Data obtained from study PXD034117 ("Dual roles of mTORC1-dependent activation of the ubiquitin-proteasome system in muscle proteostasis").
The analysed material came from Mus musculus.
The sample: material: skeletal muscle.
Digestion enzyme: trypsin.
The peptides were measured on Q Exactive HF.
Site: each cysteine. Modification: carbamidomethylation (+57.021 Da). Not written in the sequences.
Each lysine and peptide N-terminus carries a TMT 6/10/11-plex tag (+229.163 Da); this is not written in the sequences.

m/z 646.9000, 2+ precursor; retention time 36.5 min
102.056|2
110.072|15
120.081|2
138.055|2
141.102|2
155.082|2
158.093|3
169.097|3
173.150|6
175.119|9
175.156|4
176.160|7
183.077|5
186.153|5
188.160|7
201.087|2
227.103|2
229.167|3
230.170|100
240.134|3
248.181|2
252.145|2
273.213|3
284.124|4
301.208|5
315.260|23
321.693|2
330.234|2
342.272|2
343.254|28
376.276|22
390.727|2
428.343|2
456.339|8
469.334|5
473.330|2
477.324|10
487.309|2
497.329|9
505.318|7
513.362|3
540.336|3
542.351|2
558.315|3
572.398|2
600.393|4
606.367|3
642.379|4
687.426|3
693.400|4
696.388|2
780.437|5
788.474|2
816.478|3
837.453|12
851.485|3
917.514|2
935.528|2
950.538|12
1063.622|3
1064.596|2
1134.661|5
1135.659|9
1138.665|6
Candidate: IIGSSETK (confidence 99%)
PTMs: only the fixed ones
Elemental formula: C51[13C]8H103N11[15N]2O18
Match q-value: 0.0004
Protein match: LIM domain only 7 (Lmo7, F6VG99)
Organism: Mus musculus
Peak assignments: 230.17 is intact tag, 343.25 is b1, 315.26 is a1, 376.28 is y1, 950.54 is y7, 837.45 is y6, 477.32 is y2, 456.34 is b2, 780.44 is y5, 693.40 is y4, 600.39 is b4, 513.36 is b3, 606.37 is y3, 687.43 is b5, 102.06 is E immonium, 428.34 is a2, 572.40 is a4, 917.51 is b7